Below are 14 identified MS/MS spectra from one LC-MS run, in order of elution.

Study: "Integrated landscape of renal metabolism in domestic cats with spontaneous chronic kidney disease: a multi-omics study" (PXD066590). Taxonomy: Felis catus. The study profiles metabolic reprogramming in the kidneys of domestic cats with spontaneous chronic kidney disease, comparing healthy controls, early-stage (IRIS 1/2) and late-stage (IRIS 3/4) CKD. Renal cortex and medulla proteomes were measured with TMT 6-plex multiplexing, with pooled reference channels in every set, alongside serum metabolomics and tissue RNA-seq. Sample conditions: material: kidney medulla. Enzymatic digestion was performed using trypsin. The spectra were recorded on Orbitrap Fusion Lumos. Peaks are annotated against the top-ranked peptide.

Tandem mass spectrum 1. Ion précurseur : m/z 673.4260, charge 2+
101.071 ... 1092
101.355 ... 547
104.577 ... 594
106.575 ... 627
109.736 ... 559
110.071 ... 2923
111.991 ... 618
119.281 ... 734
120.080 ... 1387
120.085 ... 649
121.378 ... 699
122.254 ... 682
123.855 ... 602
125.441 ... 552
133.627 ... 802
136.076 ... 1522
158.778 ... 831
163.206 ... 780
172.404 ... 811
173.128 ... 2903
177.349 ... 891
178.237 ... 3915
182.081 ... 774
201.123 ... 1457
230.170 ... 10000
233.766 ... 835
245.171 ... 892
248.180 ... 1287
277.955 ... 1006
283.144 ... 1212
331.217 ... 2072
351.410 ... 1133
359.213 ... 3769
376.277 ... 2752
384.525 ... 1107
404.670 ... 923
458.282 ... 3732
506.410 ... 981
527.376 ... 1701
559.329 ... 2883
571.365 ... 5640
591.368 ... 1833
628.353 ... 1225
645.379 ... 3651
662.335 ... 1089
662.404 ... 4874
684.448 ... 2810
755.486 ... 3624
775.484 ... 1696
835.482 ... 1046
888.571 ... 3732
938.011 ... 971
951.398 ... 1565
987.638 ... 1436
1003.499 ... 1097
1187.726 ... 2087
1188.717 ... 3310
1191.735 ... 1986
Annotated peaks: 101.071 (immonium Q); 230.170 (tag ion); 331.217 (a1); 359.213 (b1); 376.277 (y1); 458.282 (b2); 571.365 (b3); 591.368 (y3); 645.379 (y4-NH3); 662.404 (y4); 684.448 (b4); 755.486 (b5); 775.484 (y5); 888.571 (y6); 987.638 (y7)
Best hit: (tmt)-EVLLASQK(tmt)
Chance of being right: 0.99
Competing matches: n/a
Precursor error: -0.6 ppm | Source protein: Small ribosomal subunit protein bS16m (MRPS16, A0ABI7ZS53) | Residues: 113-120 | Protein's organism: Felis catus

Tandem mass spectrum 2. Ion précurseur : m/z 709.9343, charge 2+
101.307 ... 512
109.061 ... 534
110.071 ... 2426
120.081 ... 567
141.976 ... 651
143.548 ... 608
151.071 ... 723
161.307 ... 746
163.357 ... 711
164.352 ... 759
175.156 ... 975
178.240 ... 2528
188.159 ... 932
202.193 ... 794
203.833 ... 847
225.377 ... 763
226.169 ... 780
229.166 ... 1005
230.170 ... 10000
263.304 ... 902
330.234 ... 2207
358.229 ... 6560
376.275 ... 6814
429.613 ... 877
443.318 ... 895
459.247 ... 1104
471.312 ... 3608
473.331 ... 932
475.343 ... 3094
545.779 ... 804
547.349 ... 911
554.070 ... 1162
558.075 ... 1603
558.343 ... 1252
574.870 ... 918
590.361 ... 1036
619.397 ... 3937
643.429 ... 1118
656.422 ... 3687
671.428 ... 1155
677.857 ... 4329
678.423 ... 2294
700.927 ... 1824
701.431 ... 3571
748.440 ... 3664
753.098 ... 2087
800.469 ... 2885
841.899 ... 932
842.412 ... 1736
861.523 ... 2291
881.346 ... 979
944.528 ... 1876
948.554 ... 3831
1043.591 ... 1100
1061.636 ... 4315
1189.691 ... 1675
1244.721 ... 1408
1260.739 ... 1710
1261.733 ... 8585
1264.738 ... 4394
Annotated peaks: 230.170 (tag ion); 330.234 (a1); 358.229 (b1); 376.275 (y1); 443.318 (a2); 471.312 (b2); 475.343 (y2); 558.343 (b3); 619.397 (y4); 643.429 (a4); 671.428 (b4); 700.927 (prec-H2O++); 748.440 (y5); 800.469 (b5); 861.523 (y6); 944.528 (b7); 948.554 (y7); 1043.591 (b8); 1061.636 (y8)
Best hit: (tmt)-QISLEGSVK(tmt)
Chance of being right: 0.99
Competing matches: n/a
Precursor error: -0.4 ppm | Source protein: Caveolae associated protein 2 (CAVIN2, A0ABI7XUL2) | Residues: 83-91 | Protein's organism: Felis catus

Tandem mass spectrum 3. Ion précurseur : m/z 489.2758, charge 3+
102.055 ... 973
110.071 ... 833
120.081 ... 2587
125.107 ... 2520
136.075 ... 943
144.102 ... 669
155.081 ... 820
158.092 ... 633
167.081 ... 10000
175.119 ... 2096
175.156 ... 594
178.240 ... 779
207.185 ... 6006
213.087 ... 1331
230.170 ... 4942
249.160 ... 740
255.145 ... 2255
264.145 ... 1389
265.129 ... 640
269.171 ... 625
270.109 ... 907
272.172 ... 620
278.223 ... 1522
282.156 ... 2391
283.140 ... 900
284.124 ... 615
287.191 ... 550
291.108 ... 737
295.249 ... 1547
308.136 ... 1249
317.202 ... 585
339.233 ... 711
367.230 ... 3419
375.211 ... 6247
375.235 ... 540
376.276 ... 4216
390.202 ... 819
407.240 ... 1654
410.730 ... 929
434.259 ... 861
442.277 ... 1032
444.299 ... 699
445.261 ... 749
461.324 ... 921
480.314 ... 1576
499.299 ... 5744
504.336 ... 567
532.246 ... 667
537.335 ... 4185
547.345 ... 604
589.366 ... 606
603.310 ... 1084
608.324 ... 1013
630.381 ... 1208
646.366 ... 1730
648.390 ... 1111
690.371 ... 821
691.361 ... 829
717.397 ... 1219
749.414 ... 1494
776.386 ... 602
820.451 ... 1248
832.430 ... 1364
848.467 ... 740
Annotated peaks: 110.071 (immonium H); 120.081 (immonium F); 158.092 (y1-NH3); 175.119 (y1); 230.170 (tag ion); 255.145 (y2-NH3); 269.171 (b3++); 270.109 (int(GPD)); 272.172 (y2); 284.124 (int(PDA)); 339.233 (a1); 367.230 (b1); 375.211 (b5++); 410.730 (b6++); 442.277 (y4); 480.314 (b2); 499.299 (y5); 537.335 (b3); 646.366 (y6); 717.397 (y7); 749.414 (b5); 820.451 (b6); 832.430 (y8)
Best hit: (tmt)-HLGPDAFGGLPR
Chance of being right: 0.99
Competing matches: n/a
Precursor error: +1.0 ppm | Source protein: Carboxypeptidase N subunit 2 (CPN2, A0ABI7ZCT4) | Residues: 101-112 | Protein's organism: Felis catus

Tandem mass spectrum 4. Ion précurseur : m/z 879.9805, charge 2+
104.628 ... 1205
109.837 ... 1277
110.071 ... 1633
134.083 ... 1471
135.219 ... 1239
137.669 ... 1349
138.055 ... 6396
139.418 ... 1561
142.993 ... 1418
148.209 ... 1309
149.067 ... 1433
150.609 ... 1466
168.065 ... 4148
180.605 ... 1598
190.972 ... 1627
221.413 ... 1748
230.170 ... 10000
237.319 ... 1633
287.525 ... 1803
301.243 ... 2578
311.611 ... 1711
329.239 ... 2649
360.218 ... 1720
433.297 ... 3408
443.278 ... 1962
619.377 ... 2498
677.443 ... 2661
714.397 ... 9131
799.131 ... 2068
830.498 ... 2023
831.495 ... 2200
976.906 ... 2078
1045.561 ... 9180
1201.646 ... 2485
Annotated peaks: 230.170 (tag ion); 301.243 (a1); 329.239 (b1); 433.297 (y2); 443.278 (b2); 619.377 (y3); 714.397 (b5); 1045.561 (y7)
Best hit: (tmt)-VNVGDPNSQWGK(tmt)
Chance of being right: 0.90
Competing matches: n/a
Precursor error: -0.1 ppm | Source protein: Complement C2 (C2, A0ABI7YSI3) | Residues: 733-744 | Protein's organism: Felis catus

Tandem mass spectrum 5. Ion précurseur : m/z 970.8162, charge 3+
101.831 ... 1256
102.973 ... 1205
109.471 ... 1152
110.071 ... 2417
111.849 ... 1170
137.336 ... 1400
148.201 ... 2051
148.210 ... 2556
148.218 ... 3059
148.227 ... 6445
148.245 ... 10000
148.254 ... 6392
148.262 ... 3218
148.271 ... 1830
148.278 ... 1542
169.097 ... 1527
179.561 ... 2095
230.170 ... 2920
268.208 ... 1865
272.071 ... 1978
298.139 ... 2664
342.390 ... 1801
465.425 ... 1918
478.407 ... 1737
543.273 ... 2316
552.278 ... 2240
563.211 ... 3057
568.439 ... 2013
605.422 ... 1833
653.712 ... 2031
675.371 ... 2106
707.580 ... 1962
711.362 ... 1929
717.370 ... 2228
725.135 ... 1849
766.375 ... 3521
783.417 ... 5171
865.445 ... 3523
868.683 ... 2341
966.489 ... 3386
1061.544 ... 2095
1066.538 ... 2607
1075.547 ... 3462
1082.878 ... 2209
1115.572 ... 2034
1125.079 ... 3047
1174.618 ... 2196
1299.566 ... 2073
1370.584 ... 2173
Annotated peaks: 110.071 (immonium H); 230.170 (tag ion); 298.139 (int(PAE)); 543.273 (b7-H2O++); 552.278 (b7++); 563.211 (y5); 717.370 (y11++); 766.375 (b4); 865.445 (b5); 966.489 (b6); 1066.538 (b15-H2O++); 1075.547 (b15++); 1125.079 (b16++); 1174.618 (b17++)
Best hit: (tmt)-FTC(cam)QVTHEGSTVEK(tmt)SVVPAEC(cam)S
Chance of being right: 0.90
Competing matches: n/a
Precursor error: -1.3 ppm

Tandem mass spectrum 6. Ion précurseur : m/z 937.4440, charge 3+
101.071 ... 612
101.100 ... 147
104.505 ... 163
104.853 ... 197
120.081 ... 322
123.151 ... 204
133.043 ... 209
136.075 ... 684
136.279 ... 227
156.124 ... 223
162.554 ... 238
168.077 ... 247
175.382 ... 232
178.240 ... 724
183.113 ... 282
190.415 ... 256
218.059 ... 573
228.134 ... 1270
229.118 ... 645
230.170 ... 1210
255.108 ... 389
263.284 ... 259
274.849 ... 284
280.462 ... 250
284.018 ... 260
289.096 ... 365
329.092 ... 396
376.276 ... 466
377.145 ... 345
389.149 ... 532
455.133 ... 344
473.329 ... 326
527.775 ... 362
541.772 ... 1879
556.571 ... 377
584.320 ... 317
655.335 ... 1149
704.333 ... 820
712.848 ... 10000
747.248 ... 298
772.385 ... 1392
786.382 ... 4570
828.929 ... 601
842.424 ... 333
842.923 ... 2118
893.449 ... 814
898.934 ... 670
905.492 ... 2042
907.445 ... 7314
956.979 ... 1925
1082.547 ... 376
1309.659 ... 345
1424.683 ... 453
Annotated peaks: 101.071 (immonium Q); 120.081 (immonium F); 133.043 (immonium C(cam)); 136.075 (immonium Y); 218.059 (int(GC(cam))); 228.134 (y2-H2O); 229.118 (y2-NH3); 230.170 (tag ion); 289.096 (int(C(cam)Q)); 377.145 (int(NDF)); 389.149 (y3-NH3); 541.772 (b7++); 655.335 (b9++); 704.333 (b10-NH3++); 712.848 (b10++); 786.382 (b11++); 842.923 (b12++); 898.934 (b13-NH3++); 907.445 (b13++); 956.979 (b14++); 1309.659 (b9); 1424.683 (b10)
Best hit: (tmt)-HREAC(cam)AQLNDFLEVYGSQGC(cam)QV
Chance of being right: 0.90
Competing matches: n/a
Precursor error: -0.5 ppm | Source protein: C4a anaphylatoxin (A0ABI7YU38) | Residues: 1827-1848 | Protein's organism: Felis catus

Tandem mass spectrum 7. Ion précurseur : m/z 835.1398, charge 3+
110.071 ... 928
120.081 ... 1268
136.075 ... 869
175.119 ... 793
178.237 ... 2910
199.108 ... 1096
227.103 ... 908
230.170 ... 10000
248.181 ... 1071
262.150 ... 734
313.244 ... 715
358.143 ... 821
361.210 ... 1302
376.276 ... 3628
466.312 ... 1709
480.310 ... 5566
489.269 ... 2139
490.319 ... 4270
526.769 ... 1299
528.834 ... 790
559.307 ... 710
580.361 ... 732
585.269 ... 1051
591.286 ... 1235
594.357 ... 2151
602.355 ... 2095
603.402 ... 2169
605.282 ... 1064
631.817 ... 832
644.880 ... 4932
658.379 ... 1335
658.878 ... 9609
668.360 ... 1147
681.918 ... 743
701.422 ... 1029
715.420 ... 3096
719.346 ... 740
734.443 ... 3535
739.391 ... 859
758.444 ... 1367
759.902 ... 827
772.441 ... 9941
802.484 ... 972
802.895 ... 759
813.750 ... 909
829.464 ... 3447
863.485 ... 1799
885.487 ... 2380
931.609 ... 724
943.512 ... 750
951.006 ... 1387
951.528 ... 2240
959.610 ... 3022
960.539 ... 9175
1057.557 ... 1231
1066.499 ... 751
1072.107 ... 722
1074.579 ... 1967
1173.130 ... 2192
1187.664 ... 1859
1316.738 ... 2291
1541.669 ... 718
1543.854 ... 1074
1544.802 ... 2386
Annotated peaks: 199.108 (int(PE-CO)); 227.103 (int(PE)); 230.170 (tag ion); 358.143 (int(PME)); 361.210 (b1); 376.276 (y1); 480.310 (b4++); 489.269 (b2); 490.319 (y2); 528.834 (b5++); 585.269 (int(PMEIN)); 594.357 (b6++); 602.355 (b3); 603.402 (y3); 658.878 (b7++); 715.420 (b8++); 734.443 (y4); 772.441 (b9++); 829.464 (prec-NH3+++); 863.485 (y5); 885.487 (b11++); 943.512 (y6-NH3); 951.006 (b12++); 951.528 (y12++); 959.610 (b4); 960.539 (y6); 1057.557 (y7-NH3); 1072.107 (y14++); 1074.579 (y7); 1187.664 (y8); 1316.738 (b7); 1544.802 (y11)
Best hit: (tmt)-MQLK(tmt)PMEINPEMLNK(tmt)
Chance of being right: 0.99
Competing matches: n/a
Precursor error: -0.2 ppm | Source protein: Ubiquitin carboxyl-terminal hydrolase (UCHL1, A0ABI7ZPN9) | Residues: 125-139 | Protein's organism: Felis catus

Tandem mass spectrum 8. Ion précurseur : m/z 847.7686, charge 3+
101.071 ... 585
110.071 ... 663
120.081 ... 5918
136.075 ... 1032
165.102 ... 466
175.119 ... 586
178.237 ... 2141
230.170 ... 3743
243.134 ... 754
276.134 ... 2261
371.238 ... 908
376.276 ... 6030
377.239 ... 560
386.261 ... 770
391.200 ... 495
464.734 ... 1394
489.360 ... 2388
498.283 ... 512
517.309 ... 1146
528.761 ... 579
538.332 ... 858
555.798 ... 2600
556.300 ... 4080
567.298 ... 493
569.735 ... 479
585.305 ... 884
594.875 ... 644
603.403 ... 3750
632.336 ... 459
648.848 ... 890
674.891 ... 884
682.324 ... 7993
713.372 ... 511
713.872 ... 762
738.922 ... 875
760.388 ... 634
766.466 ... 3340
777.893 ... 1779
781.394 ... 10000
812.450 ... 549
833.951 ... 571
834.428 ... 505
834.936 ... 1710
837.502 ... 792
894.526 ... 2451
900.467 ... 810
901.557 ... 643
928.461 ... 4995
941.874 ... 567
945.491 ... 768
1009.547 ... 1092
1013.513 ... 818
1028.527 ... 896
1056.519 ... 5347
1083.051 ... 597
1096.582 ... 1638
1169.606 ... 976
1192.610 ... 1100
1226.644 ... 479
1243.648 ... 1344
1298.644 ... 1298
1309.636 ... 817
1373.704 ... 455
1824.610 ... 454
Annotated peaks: 101.071 (immonium Q); 120.081 (immonium F); 136.075 (immonium Y); 230.170 (tag ion); 243.134 (int(LE)); 276.134 (int(FQ)); 376.276 (y1); 391.200 (int(YNI)); 489.360 (y2); 567.298 (b3); 603.403 (y3); 682.324 (b4); 766.466 (y4); 781.394 (b5); 837.502 (y5); 894.526 (y6); 900.467 (a6); 928.461 (b6); 1009.547 (y7); 1028.527 (a7); 1056.519 (b7); 1096.582 (y8); 1169.606 (b8); 1243.648 (y9); 1298.644 (b9)
Best hit: (tmt)-SSYDVFQLEFSDGAYNIK(tmt)
Chance of being right: 0.99
Competing matches: n/a
Precursor error: -0.0 ppm | Source protein: Fascin (FSCN1, A0ABI7WIB7) | Residues: 409-426 | Protein's organism: Felis catus

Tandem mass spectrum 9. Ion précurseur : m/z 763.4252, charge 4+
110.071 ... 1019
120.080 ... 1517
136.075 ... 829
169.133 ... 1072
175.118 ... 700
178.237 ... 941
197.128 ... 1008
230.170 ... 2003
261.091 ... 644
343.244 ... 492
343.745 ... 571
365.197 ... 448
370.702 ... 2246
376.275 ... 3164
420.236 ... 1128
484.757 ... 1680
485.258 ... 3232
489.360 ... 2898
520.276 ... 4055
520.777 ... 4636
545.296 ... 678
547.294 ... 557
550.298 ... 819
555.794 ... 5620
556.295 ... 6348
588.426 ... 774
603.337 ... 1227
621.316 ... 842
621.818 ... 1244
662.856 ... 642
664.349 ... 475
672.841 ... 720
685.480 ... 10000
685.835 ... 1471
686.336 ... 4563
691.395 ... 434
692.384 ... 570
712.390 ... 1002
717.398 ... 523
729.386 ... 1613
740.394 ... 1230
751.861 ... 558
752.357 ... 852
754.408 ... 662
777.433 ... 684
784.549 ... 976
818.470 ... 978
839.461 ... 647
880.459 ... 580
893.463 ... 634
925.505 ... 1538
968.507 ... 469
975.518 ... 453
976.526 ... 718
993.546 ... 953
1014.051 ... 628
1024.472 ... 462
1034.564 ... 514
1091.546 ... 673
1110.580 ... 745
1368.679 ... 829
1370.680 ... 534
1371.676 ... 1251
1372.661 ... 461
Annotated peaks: 110.071 (immonium H); 136.075 (immonium Y); 175.118 (y1); 230.170 (tag ion); 365.197 (y6++); 662.856 (b10++); 712.390 (b11++); 717.398 (b5); 729.386 (y6); 818.470 (b13++); 880.459 (b6); 925.505 (y8); 993.546 (b7); 1014.051 (b16++)
Best hit: (tmt)-VTASEYLPPHVVIYIDVPVPEIQSR
Chance of being right: 0.90
Competing matches: n/a
Precursor error: +0.8 ppm | Source protein: NADH dehydrogenase [ubiquinone] 1 alpha subcomplex subunit 10, mitochondrial (NDUFA10, A0ABI7X5N5) | Residues: 193-217 | Protein's organism: Felis catus

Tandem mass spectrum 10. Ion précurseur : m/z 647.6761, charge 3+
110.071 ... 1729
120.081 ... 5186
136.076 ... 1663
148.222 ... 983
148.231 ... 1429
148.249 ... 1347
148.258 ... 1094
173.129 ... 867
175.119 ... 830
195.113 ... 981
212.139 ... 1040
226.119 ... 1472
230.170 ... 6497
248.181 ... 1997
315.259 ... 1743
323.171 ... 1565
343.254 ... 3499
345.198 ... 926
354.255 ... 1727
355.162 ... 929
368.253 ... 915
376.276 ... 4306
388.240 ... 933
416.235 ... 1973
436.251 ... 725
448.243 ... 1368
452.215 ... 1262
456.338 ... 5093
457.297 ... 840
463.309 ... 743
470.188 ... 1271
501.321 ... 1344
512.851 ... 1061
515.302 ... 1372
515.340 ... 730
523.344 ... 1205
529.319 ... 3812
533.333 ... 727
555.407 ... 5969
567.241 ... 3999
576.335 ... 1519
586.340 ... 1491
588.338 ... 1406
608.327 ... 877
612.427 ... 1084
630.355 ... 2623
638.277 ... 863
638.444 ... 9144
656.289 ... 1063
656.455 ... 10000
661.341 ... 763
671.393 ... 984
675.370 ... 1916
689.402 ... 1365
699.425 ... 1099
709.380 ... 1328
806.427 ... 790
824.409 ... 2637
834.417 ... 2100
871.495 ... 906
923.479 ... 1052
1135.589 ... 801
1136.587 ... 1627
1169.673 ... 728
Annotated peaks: 136.076 (immonium Y); 175.119 (y1); 230.170 (tag ion); 457.297 (b3); 588.338 (b4); 661.341 (y5); 675.370 (b5); 824.409 (y6); 871.495 (b7-H2O); 923.479 (y7)
Best hit: (tmt)-GGIMSLTEVYC(cam)LVNR
Chance of being right: 0.90
Competing matches: n/a
Precursor error: +0.1 ppm | Source protein: Vacuolar protein-sorting-associated protein 36 (VPS36, A0ABI7Y0K7) | Residues: 261-275 | Protein's organism: Felis catus

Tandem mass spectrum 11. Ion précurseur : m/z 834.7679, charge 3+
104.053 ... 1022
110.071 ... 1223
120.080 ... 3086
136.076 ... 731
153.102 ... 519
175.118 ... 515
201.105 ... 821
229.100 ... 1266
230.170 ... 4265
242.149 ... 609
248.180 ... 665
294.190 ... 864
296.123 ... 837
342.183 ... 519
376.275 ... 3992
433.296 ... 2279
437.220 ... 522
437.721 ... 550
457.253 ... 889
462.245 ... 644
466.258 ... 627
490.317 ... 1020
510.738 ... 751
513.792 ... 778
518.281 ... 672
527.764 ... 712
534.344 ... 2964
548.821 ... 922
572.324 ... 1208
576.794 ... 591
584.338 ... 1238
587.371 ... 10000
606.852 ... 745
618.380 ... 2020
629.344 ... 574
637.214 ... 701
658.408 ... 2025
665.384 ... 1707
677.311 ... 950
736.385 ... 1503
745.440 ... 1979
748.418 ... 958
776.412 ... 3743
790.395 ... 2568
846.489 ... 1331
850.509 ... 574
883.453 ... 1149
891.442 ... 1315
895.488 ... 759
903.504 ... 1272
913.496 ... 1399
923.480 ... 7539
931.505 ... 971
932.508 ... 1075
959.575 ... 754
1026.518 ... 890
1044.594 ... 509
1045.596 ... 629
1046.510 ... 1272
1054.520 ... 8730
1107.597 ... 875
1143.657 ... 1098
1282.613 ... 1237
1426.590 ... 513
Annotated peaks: 104.053 (immonium M); 120.080 (immonium F); 201.105 (int(MP-CO)); 229.100 (int(MP)); 230.170 (tag ion); 294.190 (y3++); 342.183 (int(PML)); 376.275 (y1); 490.317 (y2); 572.324 (b3); 587.371 (y3); 629.344 (b4); 658.408 (y4); 745.440 (y5); 748.418 (a5); 776.412 (b5); 846.489 (y6); 895.488 (a6); 903.504 (y7); 923.480 (b6); 1054.520 (b7); 1107.597 (y9); 1282.613 (b9)
Best hit: (tmt)-LNDGFFMPMLGFGTSAPNK(tmt)
Chance of being right: 0.99
Competing matches: n/a
Precursor error: -1.4 ppm | Source protein: NADP-dependent oxidoreductase domain-containing protein (AKR1C3, A0ABI7XTY8) | Residues: 117-135 | Protein's organism: Felis catus
Probably mixed in: (tmt)-ADC(cam)TITM(ox)ADSDLLALMTGK(tmt) (3+), giving 433.296 (y2); 534.344 (y3); 665.384 (y4); 677.311 (b4); 790.395 (b5); 891.442 (b6)

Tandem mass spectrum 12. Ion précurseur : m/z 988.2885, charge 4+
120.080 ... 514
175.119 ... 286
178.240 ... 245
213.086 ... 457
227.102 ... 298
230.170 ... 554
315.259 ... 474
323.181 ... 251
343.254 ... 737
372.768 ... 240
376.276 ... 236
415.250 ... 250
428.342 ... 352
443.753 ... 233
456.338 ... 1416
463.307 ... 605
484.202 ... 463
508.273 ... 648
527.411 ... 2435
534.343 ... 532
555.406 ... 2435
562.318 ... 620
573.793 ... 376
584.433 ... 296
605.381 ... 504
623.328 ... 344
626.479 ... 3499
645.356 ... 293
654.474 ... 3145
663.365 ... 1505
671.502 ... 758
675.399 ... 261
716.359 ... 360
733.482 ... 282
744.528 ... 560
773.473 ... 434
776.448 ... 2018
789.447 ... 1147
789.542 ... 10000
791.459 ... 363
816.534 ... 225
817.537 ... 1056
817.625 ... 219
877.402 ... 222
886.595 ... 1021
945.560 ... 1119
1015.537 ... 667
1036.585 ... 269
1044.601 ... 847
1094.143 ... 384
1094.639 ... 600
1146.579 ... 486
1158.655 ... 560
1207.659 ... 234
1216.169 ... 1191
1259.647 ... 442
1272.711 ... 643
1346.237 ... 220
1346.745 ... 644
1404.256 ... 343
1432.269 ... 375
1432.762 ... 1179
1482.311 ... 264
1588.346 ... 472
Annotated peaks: 120.080 (immonium F); 175.119 (y1); 230.170 (tag ion); 372.768 (y4++); 415.250 (b2); 484.202 (int(PDVGD)); 562.318 (b3); 645.356 (b4-H2O); 663.365 (b4); 744.528 (y4); 776.448 (b5); 1044.601 (y15++); 1094.143 (y16++); 1094.639 (y16++ iso1); 1158.655 (y17++); 1207.659 (y18-NH3++); 1216.169 (y18++); 1259.647 (b10); 1272.711 (y19++); 1346.237 (y20++); 1346.745 (y20++ iso1); 1432.269 (y22++); 1432.762 (y22++ iso1)
Best hit: (tmt)-ANFTLPDVGDFLDEVLFIELQREEADK(tmt)LVR
Chance of being right: 0.90
Competing matches: n/a
Precursor error: +0.2 ppm | Source protein: Uncharacterized protein (HNRNPUL1, A0ABI7XBA3) | Residues: 532-561 | Protein's organism: Felis catus

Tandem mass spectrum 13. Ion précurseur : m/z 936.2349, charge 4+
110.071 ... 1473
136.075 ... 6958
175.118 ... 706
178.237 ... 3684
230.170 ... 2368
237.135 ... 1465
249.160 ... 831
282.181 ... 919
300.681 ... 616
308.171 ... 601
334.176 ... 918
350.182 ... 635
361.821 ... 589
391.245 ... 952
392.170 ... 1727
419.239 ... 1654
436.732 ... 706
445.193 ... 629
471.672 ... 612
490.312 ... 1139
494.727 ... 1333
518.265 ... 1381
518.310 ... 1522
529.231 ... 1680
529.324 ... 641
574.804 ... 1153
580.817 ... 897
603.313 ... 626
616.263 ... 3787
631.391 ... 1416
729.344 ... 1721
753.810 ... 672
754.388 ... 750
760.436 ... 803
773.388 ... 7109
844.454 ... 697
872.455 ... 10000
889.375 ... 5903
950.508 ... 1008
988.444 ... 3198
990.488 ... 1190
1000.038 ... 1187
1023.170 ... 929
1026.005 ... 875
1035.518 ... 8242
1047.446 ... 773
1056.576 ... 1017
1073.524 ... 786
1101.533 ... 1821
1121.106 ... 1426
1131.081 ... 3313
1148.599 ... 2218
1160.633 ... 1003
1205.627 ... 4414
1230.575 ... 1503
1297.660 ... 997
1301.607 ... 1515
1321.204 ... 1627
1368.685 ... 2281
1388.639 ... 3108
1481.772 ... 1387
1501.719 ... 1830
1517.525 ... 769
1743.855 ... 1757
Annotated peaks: 110.071 (immonium H); 136.075 (immonium Y); 175.118 (y1); 230.170 (tag ion); 237.135 (int(HV)); 282.181 (int(PLA)); 308.171 (int(AHV)); 334.176 (int(YIG)); 392.170 (y3); 419.239 (int(PLAH)); 445.193 (y7++); 494.727 (y8++); 518.310 (int(PLAHV)); 529.231 (y4); 529.324 (b3); 616.263 (y5); 631.391 (int(PLAHVL)); 729.344 (y6); 754.388 (y20+++); 773.388 (b5); 872.455 (b6); 889.375 (y7); 950.508 (b15++); 988.444 (y8); 990.488 (y17++); 1000.038 (b16++); 1026.005 (y18++); 1035.518 (b7); 1056.576 (b17++); 1101.533 (y9); 1121.106 (b18++); 1131.081 (y20++); 1148.599 (b8); 1205.627 (b9); 1230.575 (y10); 1297.660 (y23++); 1301.607 (y11); 1321.204 (b22++); 1368.685 (b10); 1388.639 (y12); 1481.772 (b11); 1501.719 (y13); 1743.855 (y15)
Best hit: (tmt)-LGEEDVYIGYLPLAHVLELSAELVC(cam)LSHGC(cam)R
Chance of being right: 0.99
Competing matches: n/a
Precursor error: -0.1 ppm | Source protein: long-chain-fatty-acid--CoA ligase (ACSL3, A0ABI7ZPK7) | Residues: 342-372 | Protein's organism: Felis catus

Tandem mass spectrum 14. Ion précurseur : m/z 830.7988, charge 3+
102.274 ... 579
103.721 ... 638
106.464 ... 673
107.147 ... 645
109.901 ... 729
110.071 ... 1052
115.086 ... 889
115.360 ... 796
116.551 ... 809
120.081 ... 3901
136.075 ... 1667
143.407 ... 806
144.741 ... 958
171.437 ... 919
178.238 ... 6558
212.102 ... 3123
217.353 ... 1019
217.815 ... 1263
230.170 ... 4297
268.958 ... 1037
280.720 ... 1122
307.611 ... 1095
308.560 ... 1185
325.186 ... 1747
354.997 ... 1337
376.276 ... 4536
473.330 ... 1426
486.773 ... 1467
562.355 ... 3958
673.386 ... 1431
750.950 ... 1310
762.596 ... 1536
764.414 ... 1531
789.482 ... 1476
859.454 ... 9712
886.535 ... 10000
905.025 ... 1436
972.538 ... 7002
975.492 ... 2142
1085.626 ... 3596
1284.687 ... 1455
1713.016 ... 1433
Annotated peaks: 120.081 (immonium F); 212.102 (int(PN)); 230.170 (tag ion); 325.186 (int(PNL)); 376.276 (y1); 562.355 (y2); 673.386 (b4); 789.482 (y4); 859.454 (b6); 886.535 (y5); 972.538 (b7); 1085.626 (b8)
Best hit: (tmt)-LLC(cam)GADLLESFGVPNLWK(tmt)
Chance of being right: 0.90
Competing matches: n/a
Precursor error: -0.5 ppm | Source protein: Nicotinamide-nucleotide adenylyltransferase (NMNAT1, A0ABI8A7C5) | Residues: 154-171 | Protein's organism: Felis catus